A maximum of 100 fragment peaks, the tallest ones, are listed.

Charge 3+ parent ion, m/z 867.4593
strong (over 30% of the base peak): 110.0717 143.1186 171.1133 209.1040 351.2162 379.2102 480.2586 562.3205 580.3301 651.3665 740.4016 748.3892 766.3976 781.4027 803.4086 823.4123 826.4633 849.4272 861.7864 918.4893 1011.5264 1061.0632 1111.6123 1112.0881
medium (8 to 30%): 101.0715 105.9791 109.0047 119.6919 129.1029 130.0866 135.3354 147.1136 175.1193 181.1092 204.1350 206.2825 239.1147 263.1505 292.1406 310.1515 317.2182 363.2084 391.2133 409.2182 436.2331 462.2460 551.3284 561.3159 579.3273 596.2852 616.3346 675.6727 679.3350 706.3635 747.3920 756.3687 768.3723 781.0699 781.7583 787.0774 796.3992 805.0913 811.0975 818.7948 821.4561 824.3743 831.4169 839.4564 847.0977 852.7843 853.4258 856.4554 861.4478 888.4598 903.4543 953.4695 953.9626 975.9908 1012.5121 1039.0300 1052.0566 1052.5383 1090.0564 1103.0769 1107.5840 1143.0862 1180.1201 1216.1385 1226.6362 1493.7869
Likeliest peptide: unassigned

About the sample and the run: The origin of the sample is Saccharomyces cerevisiae. The sample: material: mitochondria; genotype: fmp40 deletion; method: Orbitrap Exploris 480, DDA positive mode. Digested with trypsin. These are HCD spectra.